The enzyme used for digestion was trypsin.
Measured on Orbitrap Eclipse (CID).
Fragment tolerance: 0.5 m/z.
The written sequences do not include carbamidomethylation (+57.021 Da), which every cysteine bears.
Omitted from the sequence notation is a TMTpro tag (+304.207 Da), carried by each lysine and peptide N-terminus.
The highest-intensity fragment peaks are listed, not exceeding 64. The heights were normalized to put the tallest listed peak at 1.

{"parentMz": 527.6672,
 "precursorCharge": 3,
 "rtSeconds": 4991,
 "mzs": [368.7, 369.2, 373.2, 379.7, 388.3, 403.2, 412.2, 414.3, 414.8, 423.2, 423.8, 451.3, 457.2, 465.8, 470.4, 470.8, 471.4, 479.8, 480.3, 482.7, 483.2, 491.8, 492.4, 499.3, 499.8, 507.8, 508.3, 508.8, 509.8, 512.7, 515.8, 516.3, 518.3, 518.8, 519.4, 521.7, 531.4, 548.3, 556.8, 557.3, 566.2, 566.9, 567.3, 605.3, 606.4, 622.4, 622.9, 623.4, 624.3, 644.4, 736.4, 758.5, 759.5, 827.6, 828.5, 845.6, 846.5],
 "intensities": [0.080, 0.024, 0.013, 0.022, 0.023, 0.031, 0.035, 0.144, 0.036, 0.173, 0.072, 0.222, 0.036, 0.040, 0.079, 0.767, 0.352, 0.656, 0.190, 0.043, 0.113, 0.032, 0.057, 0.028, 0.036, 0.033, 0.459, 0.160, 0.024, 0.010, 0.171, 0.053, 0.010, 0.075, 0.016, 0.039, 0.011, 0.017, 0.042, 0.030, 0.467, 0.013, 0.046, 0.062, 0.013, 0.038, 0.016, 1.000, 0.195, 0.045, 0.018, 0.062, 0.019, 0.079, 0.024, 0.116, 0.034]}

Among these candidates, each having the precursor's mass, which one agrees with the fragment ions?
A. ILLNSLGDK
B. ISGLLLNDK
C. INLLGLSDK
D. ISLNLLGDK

(A)
Matches (b and y ions) = 10 for A, 2 for B, 4 for C and 7 for D.

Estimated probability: 99%
Fragment matches:
* 623.4 = y(3)
* 470.8 = b(6)-H2O++
* 479.8 = b(6)++
* 566.2 = y(2) or b(8)++
* 508.3 = b(7)++
* 451.3 = y(1)
* 624.3 = y(3) 13C
* 423.2 = b(5)++
* 414.3 = b(5)-H2O++
* 845.6 = b(5)
* 827.6 = b(5)-H2O
* 605.3 = y(3)-H2O
* 758.5 = b(4)
* 644.4 = b(3)
* 846.5 = b(5) 13C
* 379.7 = b(4)++
* 759.5 = b(4) 13C
* 736.4 = y(4)
* 606.4 = y(3)-H2O 13C